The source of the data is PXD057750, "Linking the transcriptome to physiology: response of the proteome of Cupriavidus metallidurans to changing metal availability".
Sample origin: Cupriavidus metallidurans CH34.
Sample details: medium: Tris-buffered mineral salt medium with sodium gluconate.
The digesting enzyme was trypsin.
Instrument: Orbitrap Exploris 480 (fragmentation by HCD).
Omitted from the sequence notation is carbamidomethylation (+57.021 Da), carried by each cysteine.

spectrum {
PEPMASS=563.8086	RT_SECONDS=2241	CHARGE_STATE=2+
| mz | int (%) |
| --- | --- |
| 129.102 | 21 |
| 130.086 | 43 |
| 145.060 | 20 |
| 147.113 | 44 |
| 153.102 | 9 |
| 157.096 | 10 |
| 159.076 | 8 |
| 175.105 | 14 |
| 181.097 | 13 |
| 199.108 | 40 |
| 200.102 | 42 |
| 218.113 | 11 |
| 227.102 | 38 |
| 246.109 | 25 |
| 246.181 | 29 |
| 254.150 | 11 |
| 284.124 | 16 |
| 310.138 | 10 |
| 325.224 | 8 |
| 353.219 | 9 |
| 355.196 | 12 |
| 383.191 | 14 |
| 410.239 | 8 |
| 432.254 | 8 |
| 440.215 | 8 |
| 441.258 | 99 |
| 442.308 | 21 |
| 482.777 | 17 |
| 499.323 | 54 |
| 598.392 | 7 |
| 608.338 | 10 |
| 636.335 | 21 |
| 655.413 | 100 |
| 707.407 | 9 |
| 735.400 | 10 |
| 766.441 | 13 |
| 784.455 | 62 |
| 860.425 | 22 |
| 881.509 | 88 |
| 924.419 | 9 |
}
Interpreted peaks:
655.413: y7
441.258: y9++
881.509: y9
784.455: y8
499.323: y5
147.113: y1
130.086: y1-NH3
199.108: internal TP
227.102: internal PE
246.181: y2
246.109: b3
129.102: y1-H2O
145.060: b2
482.777: y10-H2O++
284.124: internal PEG
383.191: internal PEGV
181.097: internal TP-H2O
766.441: y8-H2O
254.150: internal VGP
218.113: a3
157.096: internal GV
353.219: internal VGPV
159.076: internal GT
440.215: internal PEGVG
432.254: y9-H2O++
598.392: y6
Call: SGTPEGVGPVVK
Probability correct: 0.99
Lower-ranked matches: none found
Monoisotopic mass: 1125.6030 Da | Precursor mass error: -0.3 ppm | Share of listed intensity explained: 80% | Backbone bonds with an ion: 8 of 11 | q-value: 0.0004 | Source protein: Probable 2-keto-4-pentenoate hydratase / 2-oxohepta-3-ene-1,7-dioic acid hydratase (Catechol pathway) oxidoreductase protein (Rmet_0279, Q1LRR1) | Location: 236-247 | Species: Cupriavidus metallidurans | Specificity: one end was not made by the enzyme | Order taken from the database: S1-G2, G8-V10